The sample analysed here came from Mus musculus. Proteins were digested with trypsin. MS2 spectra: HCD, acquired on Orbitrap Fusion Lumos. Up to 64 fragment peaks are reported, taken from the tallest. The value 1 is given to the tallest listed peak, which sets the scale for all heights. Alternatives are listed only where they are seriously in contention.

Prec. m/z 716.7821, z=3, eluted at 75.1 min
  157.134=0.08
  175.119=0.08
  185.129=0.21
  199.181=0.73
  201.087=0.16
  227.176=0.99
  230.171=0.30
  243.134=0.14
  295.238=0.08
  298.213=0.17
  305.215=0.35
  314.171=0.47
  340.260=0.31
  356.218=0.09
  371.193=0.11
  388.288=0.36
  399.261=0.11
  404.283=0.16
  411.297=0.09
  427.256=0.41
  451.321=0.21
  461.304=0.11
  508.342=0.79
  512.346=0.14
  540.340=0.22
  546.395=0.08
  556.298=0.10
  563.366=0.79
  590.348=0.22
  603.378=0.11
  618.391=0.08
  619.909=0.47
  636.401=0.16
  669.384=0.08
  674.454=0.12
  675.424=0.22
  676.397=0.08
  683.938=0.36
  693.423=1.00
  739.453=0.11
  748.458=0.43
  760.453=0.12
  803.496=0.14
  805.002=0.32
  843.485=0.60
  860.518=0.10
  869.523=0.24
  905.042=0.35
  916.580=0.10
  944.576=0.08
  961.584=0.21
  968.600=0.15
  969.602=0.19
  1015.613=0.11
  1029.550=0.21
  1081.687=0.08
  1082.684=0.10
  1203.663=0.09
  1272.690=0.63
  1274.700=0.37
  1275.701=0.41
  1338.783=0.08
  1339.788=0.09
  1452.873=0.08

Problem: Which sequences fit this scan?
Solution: ILLAELEQLK(+304.21)GQGK(+304.21) (prob. 99%)

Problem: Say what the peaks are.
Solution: {"y1": 451.32, "y2": 508.34, "y3": 636.40, "y4": 693.42, "y5^2": 563.37, "y6^2": 619.91, "y7^2": 683.94, "y8^2": 748.46, "y9^2": 805.00, "y10^2": 869.52, "y11^2": 905.04, "y12^2": 961.58, "b2": 227.18, "b3": 340.26, "b4": 411.30, "b5": 540.34, "y3-H2O": 618.39, "y4-NH3": 676.40, "y7-NH3^2": 675.42, "y8-H2O^2": 739.45, "y10-H2O^2": 860.52, "a2": 199.18, "a5": 512.35, "internal LA-CO": 157.13, "internal LA": 185.13, "internal AE": 201.09, "internal EL": 243.13, "internal LLA": 298.21, "internal LAE": 314.17, "internal LEQ": 371.19, "internal LLAE": 427.26, "internal LK(+304.21)": 546.40, "internal QLK(+304.21)": 674.45, "internal EQLK(+304.21)": 803.50, "tag ion": 305.22}

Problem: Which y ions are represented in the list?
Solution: y1, y2, y3, y4, y5, y6, y7, y8, y9, y10, y11 and y12.

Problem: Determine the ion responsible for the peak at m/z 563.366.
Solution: m/z 563.366 is assigned as y5^2, that is, the last 5 residues (KGQGK), charge 2+.